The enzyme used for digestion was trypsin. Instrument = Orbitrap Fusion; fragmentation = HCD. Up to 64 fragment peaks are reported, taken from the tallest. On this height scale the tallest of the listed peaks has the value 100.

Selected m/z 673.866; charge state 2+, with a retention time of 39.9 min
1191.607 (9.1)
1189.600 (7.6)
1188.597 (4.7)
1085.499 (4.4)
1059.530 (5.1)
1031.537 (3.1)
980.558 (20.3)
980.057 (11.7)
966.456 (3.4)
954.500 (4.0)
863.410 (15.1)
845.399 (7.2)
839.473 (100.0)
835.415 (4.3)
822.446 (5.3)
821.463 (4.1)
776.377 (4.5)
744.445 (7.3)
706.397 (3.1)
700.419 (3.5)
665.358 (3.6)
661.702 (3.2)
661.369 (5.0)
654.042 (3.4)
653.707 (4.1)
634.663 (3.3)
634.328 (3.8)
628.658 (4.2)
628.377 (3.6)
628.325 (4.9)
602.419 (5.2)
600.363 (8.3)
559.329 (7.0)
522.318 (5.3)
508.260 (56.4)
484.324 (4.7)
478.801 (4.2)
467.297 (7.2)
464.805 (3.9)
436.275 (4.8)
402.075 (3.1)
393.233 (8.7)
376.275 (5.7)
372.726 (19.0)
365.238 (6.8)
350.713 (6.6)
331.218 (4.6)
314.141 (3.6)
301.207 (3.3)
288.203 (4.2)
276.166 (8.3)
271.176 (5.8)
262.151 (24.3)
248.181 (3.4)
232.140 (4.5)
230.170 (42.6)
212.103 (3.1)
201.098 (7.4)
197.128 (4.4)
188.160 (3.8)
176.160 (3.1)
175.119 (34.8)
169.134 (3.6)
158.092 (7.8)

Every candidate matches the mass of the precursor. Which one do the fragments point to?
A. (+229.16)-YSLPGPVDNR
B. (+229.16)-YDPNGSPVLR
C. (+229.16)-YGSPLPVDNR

B
Count of matched b and y ions: 3 for A, 11 for B and 4 for C.

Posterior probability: 99%
Annotated peaks:
mz,ion
158.092,y1-NH3
169.134,internal-PV-CO
175.119,y1
197.128,internal-PV
212.103,internal-PN
230.170,whole tag
271.176,y2-NH3
288.203,y2
365.238,a1
393.233,b1
467.297,y4-NH3
484.324,y4
508.260,b2
628.377,y6
665.358,prec-NH3^2
776.377,b5
821.463,y8-H2O
822.446,y8-NH3
835.415,a6
839.473,y8
845.399,b6-H2O
863.410,b6
954.500,y9
1031.537,a8
1059.530,b8